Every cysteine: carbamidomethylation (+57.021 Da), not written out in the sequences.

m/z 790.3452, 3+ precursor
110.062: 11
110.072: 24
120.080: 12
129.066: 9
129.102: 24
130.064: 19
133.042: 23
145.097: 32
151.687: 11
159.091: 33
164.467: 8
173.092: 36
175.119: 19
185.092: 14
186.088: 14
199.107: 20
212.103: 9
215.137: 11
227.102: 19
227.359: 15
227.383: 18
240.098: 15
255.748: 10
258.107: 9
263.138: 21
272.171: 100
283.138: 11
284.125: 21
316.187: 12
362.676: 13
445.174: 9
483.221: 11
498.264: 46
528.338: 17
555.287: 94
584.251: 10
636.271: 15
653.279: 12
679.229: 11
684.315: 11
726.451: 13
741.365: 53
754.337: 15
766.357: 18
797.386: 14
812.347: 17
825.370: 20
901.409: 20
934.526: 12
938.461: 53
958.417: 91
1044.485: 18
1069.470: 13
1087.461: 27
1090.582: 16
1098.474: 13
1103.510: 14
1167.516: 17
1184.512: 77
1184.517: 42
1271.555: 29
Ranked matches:
1. ATGQVCHALCSPEGCWGPEPR (prob. 99%)
PTMs: only the fixed ones
Theoretical neutral mass: 2368.0147 Da
Precursor mass error: -0.4 ppm
Bonds covered: 14 of 20
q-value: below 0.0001
Protein: Epidermal growth factor receptor (EGFR, P00533)
Peak assignments:
110.062: 11 = n/a
110.072: 24 = H immonium
120.080: 12 = n/a
129.066: 9 = n/a
129.102: 24 = n/a
130.064: 19 = n/a
133.042: 23 = C(cam) immonium
145.097: 32 = a2
151.687: 11 = n/a
159.091: 33 = W immonium
164.467: 8 = n/a
173.092: 36 = b2
175.119: 19 = y1
185.092: 14 = internal SP
186.088: 14 = internal GQ
199.107: 20 = internal PE-CO
212.103: 9 = b3-H2O
215.137: 11 = n/a
227.102: 19 = internal PE
227.359: 15 = n/a
227.383: 18 = n/a
240.098: 15 = n/a
255.748: 10 = n/a
258.107: 9 = n/a
263.138: 21 = n/a
272.171: 100 = y2
283.138: 11 = n/a
284.125: 21 = internal PEG
316.187: 12 = n/a
362.676: 13 = y6-NH3^2+
445.174: 9 = n/a
483.221: 11 = n/a
498.264: 46 = y4
528.338: 17 = n/a
555.287: 94 = y5
584.251: 10 = b11-H2O^2+
636.271: 15 = y11^2+
653.279: 12 = n/a
679.229: 11 = n/a
684.315: 11 = n/a
726.451: 13 = n/a
741.365: 53 = y6
754.337: 15 = b7
766.357: 18 = n/a
797.386: 14 = n/a
812.347: 17 = n/a
825.370: 20 = b8
901.409: 20 = y7
934.526: 12 = n/a
938.461: 53 = b9
958.417: 91 = y8
1044.485: 18 = n/a
1069.470: 13 = y9-H2O
1087.461: 27 = y9
1090.582: 16 = n/a
1098.474: 13 = b10
1103.510: 14 = n/a
1167.516: 17 = b11-H2O
1184.512: 77 = n/a
1184.517: 42 = y10
1271.555: 29 = y11

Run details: In terms of species, the sample is from Homo sapiens. Experimental condition: strain: ARPE-19; material: late endosomes; genotype: wild type. Proteolysis was carried out with trypsin. What were the spectra measured on? Q Exactive HF.